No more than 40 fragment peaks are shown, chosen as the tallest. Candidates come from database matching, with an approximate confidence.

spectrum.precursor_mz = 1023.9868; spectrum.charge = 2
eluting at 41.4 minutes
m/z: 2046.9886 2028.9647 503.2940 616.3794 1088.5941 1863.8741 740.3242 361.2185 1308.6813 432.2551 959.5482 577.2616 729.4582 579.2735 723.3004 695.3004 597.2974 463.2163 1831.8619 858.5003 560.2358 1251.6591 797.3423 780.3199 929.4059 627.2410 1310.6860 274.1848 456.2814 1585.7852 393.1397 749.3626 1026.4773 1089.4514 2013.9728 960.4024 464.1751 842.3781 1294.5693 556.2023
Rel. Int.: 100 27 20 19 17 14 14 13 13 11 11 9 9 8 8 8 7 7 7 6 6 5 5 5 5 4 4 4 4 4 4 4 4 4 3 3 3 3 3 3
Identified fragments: 749.3626 is y7, 1294.5693 is y12, 1831.8619 is y18, 597.2974 is b7
Top candidate: GSAPNAVGVVEMDASIMDGAR
Match probability: 0.60
Other contenders: something unlisted, probability 0.40
Precursor neutral mass: 2045.959 Da
Further peaks fit a co-eluting peptide: AIYDNYGYETEILAASVR (2+, m/z 1024.51): 274.1848 is y2, 361.2185 is y3, 432.2551 is y4, 463.2163 is b4, 503.2940 is y5, 577.2616 is b5, 616.3794 is y6, 729.4582 is y7, 740.3242 is b6, 797.3423 is b7, 858.5003 is y8, 959.5482 is y9, 1088.5941 is y10, 1089.4514 is b9, 1251.6591 is y11, 1308.6813 is y12, 1585.7852 is y14, 1863.8741 is y16

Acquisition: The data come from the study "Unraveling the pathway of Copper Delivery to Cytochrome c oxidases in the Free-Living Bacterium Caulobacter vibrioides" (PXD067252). Biological source: Caulobacter vibrioides NA1000. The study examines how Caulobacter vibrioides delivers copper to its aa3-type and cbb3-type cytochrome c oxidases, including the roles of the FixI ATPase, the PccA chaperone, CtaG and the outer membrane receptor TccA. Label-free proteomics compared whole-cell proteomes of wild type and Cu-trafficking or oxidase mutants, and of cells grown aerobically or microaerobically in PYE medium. Sample conditions: strain: NA1000; material: whole cells. Proteins were proteolysed with trypsin. Acquired on timsTOF Pro.